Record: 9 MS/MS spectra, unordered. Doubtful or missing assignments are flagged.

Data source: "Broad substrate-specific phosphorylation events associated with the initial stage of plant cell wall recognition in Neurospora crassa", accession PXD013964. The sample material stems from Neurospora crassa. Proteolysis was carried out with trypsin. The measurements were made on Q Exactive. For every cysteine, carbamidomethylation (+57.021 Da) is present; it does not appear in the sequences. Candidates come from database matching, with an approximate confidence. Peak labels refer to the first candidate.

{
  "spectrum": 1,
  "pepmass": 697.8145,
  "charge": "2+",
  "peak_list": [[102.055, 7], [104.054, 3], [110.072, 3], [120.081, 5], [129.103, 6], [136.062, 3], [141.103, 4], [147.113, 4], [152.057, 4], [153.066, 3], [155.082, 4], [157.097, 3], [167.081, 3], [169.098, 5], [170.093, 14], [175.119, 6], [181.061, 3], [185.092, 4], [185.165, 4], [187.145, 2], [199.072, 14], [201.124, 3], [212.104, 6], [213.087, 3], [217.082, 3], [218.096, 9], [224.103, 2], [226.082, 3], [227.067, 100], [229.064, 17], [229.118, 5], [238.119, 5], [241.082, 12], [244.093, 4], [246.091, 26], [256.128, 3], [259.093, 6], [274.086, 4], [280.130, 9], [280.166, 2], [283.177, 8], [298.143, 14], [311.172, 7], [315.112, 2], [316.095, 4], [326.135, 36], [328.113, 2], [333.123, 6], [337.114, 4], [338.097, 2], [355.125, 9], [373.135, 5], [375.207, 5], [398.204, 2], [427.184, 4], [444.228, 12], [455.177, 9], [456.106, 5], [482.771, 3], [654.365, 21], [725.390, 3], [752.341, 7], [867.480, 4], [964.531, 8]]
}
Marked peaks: 104.054 imm. M, 129.103 y1-H2O+, 147.113 y1+, 212.104 internal PGG, 218.096 a2+, 229.064 b2-NH3+, 246.091 b2+, 311.172 internal PGGV, 315.112 b3-H2O+, 316.095 b3-NH3+, 333.123 b3+, 375.207 y3+, 444.228 y4-H3PO4+, 482.771 y10-H3PO4++, 654.365 y6-H3PO4+, 752.341 y6+, 867.480 y9-H3PO4+, 964.531 y10-H3PO4+
Call: NMSPGGVPLS[+79.9663]PMK [0.99]
Chemical formula: C56H96N15O20PS2 | Theoretical neutral mass: 1393.6135 Da | Matched intensity: 29% | Bond coverage: 5 of 12

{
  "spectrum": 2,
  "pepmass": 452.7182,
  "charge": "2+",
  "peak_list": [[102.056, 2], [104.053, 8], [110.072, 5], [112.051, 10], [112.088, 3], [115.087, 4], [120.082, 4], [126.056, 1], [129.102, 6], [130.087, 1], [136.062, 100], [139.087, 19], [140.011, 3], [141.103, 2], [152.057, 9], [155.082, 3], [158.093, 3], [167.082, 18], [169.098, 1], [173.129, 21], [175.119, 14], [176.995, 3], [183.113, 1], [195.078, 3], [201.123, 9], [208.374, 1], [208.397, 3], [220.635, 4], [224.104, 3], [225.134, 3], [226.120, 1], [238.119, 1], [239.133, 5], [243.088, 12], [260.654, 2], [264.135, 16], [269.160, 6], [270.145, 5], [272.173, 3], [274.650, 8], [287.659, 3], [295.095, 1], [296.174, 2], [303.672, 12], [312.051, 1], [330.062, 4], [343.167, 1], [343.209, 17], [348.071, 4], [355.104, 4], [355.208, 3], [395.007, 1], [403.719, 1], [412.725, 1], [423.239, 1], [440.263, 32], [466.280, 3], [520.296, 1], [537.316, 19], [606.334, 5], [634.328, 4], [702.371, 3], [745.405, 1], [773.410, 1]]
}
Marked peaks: 112.088 imm. R-NH3, 158.093 y1-NH3+, 173.129 a2+, 175.119 y1+, 183.113 b2-H2O+, 201.123 b2+, 220.635 y4++, 269.160 y5++, 270.145 b3-H3PO4+, 303.672 y6-H3PO4++, 343.209 y3+, 423.239 y4-NH3+, 440.263 y4+, 520.296 y5-NH3+, 537.316 y5+, 606.334 y6-H3PO4+
Call: SLS[+79.9663]PPPAR [0.99]
Chemical formula: C36H62N11O14P | Theoretical neutral mass: 903.4215 Da | Matched intensity: 34% | Bond coverage: 5 of 7

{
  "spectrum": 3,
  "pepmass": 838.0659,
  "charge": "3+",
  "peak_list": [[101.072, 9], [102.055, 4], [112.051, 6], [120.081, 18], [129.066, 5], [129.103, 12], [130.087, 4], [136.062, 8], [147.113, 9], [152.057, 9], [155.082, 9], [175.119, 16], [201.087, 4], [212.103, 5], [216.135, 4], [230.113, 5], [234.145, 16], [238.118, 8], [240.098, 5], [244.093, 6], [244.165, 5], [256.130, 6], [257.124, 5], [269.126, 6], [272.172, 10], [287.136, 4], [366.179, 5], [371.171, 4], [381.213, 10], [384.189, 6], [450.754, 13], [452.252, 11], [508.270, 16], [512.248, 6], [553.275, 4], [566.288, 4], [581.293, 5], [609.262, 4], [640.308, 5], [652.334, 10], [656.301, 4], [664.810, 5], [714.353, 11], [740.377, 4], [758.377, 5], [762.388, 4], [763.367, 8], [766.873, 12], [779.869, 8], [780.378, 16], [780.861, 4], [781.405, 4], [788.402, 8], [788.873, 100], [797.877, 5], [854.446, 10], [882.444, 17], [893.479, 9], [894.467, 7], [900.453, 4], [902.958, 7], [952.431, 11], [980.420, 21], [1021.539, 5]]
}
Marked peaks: 101.072 imm. Q, 102.055 imm. E, 120.081 imm. F, 129.103 y1-H2O+, 130.087 y1-NH3+, 147.113 y1+, 216.135 y2-H2O+, 234.145 y2+, 238.118 internal PGT-H2O, 244.093 b3-H2O+, 256.130 internal PGT, 269.126 internal GTQ-H2O, 287.136 internal GTQ, 381.213 y3+, 384.189 internal PGTQ, 452.252 y4+, 512.248 internal PGTQQ, 566.288 y10-H2O++, 581.293 y5+, 609.262 b12-H2O++, 640.308 internal PGTQQQ, 652.334 y6+, 714.353 b7-H3PO4+, 758.377 y14-NH3++, 762.388 y7-H2O+, 763.367 y7-NH3+, 780.378 y7+, 882.444 b9-H3PO4+, 893.479 y8+, 952.431 a9+, 980.420 b9+, 1021.539 y9+
Call: SSSLNRS[+79.9663]PAPGTQQQIQAEAFSK [0.55] or SS[+79.9663]SLNRSPAPGTQQQIQAEAFSK [0.15] or SSS[+79.9663]LNRSPAPGTQQQIQAEAFSK [0.15] or S[+79.9663]SSLNRSPAPGTQQQIQAEAFSK [0.10]
The fragments leave the site open.

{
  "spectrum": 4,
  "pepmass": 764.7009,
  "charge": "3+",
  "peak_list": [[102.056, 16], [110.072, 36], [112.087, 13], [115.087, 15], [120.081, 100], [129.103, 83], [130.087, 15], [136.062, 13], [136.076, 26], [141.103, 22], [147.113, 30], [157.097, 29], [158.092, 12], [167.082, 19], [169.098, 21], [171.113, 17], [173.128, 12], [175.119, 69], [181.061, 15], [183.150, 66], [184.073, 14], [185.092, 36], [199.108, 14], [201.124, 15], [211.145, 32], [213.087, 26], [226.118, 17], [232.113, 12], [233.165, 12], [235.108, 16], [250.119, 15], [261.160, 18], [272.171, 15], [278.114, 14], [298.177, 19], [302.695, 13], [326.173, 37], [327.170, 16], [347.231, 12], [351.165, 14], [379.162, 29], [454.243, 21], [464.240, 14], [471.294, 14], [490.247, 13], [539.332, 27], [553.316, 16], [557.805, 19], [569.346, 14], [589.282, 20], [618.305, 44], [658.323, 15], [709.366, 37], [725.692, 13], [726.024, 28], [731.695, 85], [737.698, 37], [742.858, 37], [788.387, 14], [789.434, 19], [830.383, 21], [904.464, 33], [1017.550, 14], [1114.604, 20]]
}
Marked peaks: 102.056 a1+, 129.103 y1-H2O+, 130.087 y1-NH3+, 147.113 y1+, 347.231 y3+, 557.805 y10++, 789.434 y7+, 904.464 y8+, 1017.550 y9+, 1114.604 y10+
Call: [+42.0106]-SSPTPLSTTPS[+79.9663]PLDAEIESLK [0.30] or [+42.0106]-SSPTPLSTT[+79.9663]PSPLDAEIESLK [0.15] or [+42.0106]-SS[+79.9663]PTPLSTTPSPLDAEIESLK [0.15] or [+42.0106]-SSPT[+79.9663]PLSTTPSPLDAEIESLK [0.15]
The fragments leave the site open.

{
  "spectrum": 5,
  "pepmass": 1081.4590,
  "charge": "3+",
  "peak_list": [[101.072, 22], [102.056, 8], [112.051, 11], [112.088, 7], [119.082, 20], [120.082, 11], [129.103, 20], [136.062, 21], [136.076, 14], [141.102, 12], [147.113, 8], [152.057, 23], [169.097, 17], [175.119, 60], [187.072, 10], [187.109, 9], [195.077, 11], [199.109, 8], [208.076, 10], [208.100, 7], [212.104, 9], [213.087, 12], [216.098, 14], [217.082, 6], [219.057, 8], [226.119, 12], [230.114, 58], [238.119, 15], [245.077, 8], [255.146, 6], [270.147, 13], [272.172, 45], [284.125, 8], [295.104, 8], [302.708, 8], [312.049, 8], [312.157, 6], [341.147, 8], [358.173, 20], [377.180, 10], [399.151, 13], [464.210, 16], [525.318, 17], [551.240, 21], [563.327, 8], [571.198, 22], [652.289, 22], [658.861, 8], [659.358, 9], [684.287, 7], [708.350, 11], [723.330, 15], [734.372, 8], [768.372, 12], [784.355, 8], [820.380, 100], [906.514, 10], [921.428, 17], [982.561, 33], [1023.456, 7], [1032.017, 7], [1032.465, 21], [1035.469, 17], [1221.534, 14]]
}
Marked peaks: 101.072 imm. Q, 102.056 imm. E, 112.088 imm. R-NH3, 141.102 internal PA-CO, 169.097 internal PA, 175.119 y1+, 187.072 internal DA, 199.109 internal TP, 212.104 b2-H2O+, 213.087 b2-NH3+, 216.098 internal NT, 217.082 internal ED-CO, 226.119 internal QP, 230.114 b2+, 245.077 internal ED, 270.147 internal TPA, 284.125 internal PDA, 295.104 internal LT[+79.9663], 341.147 b3-NH3+, 358.173 b3+, 377.180 y3+, 399.151 internal PDAD, 464.210 y4+, 551.240 y5+, 571.198 internal PDADGD, 652.289 y6+, 723.330 y7+, 820.380 y8+, 921.428 y9+, 1035.469 y10+, 1221.534 y12+
Call: TQQPDADGDIVLT[+79.9663]DVEDEGENTPATSSSDR [0.90]
Chemical formula: C126H201N36O62P | Theoretical neutral mass: 3241.3420 Da | Matched intensity: 58% | Bond coverage: 12 of 29

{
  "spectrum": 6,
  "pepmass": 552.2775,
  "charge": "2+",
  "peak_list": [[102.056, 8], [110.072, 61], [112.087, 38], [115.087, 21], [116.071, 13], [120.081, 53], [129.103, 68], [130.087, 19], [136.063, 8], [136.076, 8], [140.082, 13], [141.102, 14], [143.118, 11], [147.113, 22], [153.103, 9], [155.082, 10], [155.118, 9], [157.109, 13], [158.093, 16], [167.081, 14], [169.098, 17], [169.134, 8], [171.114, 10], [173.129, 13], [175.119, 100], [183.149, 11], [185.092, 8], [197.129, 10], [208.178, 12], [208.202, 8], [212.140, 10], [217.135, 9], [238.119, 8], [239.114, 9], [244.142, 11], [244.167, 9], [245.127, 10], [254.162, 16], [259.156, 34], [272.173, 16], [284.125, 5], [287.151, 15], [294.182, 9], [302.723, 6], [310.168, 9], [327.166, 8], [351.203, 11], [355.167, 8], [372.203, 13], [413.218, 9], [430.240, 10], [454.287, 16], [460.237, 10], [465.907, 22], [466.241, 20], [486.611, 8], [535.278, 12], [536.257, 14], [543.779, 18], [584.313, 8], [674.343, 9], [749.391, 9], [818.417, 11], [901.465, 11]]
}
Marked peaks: 120.081 imm. F, 129.103 y1-H2O+, 130.087 y1-NH3+, 147.113 y1+, 294.182 y2+, 351.203 y3+, 430.240 b9-H3PO4++
Call: KS[+79.9663]SSLGLGFK [0.45] or KSS[+79.9663]SLGLGFK [0.25] or KSSS[+79.9663]LGLGFK [0.20]
The fragments leave the site open.

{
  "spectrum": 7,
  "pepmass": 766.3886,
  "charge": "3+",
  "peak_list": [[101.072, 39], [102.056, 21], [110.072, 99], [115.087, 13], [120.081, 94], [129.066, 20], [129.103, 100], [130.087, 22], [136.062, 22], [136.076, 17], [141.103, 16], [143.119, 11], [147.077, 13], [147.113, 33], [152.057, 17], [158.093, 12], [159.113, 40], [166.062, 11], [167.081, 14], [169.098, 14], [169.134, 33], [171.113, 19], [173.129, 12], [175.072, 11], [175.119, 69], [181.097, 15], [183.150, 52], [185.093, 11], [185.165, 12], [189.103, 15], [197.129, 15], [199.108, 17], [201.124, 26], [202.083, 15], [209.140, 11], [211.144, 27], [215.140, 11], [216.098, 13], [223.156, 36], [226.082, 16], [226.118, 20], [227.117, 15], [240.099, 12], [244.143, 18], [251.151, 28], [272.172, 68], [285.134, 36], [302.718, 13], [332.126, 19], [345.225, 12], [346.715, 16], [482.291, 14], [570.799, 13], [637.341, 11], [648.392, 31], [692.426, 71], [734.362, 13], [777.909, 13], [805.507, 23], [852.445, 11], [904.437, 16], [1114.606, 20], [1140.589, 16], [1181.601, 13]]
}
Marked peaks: 101.072 imm. Q, 110.072 imm. H, 158.093 y1-NH3+, 175.119 y1+, 227.117 b2-NH3+, 244.143 b2+, 345.225 y3+, 346.715 y6++, 482.291 y4+, 637.341 b6-H3PO4+, 692.426 y6+, 805.507 y7+, 852.445 b8-H3PO4+
Call: SRPS[+79.9663]LNSQQNSNVLPIHGLR [0.70] or SRPSLNS[+79.9663]QQNSNVLPIHGLR [0.10]
The fragments leave the site open.

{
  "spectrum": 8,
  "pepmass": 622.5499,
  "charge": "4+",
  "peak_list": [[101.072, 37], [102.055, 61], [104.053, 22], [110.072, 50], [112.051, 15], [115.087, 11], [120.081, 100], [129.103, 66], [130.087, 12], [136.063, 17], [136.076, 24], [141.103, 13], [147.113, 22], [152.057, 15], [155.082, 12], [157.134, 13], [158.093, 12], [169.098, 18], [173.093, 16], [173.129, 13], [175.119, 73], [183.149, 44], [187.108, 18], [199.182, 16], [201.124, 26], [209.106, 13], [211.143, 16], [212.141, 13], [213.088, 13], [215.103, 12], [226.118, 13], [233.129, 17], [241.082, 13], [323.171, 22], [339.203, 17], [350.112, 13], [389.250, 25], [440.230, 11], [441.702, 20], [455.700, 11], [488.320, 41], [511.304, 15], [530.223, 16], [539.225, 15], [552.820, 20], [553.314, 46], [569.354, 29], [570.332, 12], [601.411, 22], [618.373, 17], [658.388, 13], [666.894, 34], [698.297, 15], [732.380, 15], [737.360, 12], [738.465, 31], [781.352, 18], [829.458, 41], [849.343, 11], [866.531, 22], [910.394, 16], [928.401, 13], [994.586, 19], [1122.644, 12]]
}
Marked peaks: 101.072 imm. Q, 102.055 a1+, 110.072 imm. H, 158.093 y1-NH3+, 173.093 a2+, 175.119 y1+, 339.203 internal PLQ, 389.250 y3+, 440.230 b4-H2O+, 488.320 y4+, 552.820 y9-H2O++, 553.314 y9-NH3++, 601.411 y5+, 618.373 y10++, 658.388 y11-NH3++, 666.894 y11++, 698.297 b6-H2O+, 732.380 internal PLQQQH, 738.465 y6+, 866.531 y7+, 928.401 b8-H3PO4+, 994.586 y8+, 1122.644 y9+
Call: EATREET[+79.9663]EEPLQQQHIVTLR [0.70] or EAT[+79.9663]REETEEPLQQQHIVTLR [0.30]
The fragments leave the site open.

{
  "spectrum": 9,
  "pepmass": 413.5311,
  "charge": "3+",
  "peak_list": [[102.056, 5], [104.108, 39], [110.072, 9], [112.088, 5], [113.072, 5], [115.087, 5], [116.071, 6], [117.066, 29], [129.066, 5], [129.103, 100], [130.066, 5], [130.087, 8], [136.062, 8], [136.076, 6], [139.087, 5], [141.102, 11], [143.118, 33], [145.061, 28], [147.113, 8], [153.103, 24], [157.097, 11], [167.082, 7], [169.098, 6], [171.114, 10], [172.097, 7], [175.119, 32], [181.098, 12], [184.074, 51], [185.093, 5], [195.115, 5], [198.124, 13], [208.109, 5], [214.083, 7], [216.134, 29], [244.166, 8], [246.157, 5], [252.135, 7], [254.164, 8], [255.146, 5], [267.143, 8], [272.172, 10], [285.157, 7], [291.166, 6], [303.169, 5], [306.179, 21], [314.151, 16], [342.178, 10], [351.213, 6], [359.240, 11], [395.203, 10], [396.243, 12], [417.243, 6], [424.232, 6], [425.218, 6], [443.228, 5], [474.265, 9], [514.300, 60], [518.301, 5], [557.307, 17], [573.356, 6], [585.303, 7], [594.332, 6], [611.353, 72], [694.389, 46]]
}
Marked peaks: 102.056 imm. E, 112.088 imm. R-NH3, 117.066 a2+, 145.061 b2+, 214.083 b3-H2O+, 285.157 internal SSK-H2O, 303.169 internal SSK, 306.179 y5++, 351.213 internal PPR, 417.243 y3+, 514.300 y4+, 594.332 y5-NH3+, 611.353 y5+, 694.389 y6-H3PO4+
Call: SGSSKT[+79.9663]PPRIE [0.75] or SGS[+79.9663]SKTPPRIE [0.10] or SGSS[+79.9663]KTPPRIE [0.10]
The fragments leave the site open.